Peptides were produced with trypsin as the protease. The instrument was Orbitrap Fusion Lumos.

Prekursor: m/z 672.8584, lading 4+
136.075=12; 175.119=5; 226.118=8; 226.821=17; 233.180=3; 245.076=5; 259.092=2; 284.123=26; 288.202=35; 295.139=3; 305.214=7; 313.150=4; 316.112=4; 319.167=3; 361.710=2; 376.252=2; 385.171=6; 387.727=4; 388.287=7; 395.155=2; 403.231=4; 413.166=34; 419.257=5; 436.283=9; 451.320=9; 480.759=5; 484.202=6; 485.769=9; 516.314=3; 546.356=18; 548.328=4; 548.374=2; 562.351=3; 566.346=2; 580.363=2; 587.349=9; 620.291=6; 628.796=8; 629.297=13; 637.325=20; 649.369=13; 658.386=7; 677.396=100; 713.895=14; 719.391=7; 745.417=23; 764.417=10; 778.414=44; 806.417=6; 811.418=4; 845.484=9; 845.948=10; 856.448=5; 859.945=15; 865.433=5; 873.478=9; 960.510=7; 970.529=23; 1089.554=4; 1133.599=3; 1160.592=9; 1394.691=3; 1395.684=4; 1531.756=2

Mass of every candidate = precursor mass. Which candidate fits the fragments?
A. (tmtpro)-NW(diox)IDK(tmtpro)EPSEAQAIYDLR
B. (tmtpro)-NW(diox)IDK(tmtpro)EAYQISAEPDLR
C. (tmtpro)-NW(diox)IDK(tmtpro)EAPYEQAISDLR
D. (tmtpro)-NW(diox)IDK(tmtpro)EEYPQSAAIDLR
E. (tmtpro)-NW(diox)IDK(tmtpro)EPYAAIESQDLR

(tmtpro)-NW(diox)IDK(tmtpro)EEYPQSAAIDLR, listed as D. Matching b and y ions: 8 for A, 8 for B, 8 for C, 18 for D and 8 for E.

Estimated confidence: probable
Fragment annotation: {"136.08": "imm. Y", "175.12": "y1", "226.12": "internal-PQ", "259.09": "internal-EE", "288.20": "y2", "295.14": "internal-PQS-18", "305.21": "whole tag", "313.15": "internal-PQS", "403.23": "y3", "419.26": "b1", "485.77": "y9^2+", "516.31": "y4", "562.35": "internal-K(tmtpro)E", "587.35": "y5", "637.33": "b2", "649.37": "b5^2+", "658.39": "y6", "713.90": "b6^2+", "745.42": "y7", "778.41": "b7^2+", "806.42": "internal-DK(tmtpro)EE", "856.45": "y8-17", "859.95": "b8^2+", "865.43": "b4", "873.48": "y8", "970.53": "y9", "1133.60": "y10"}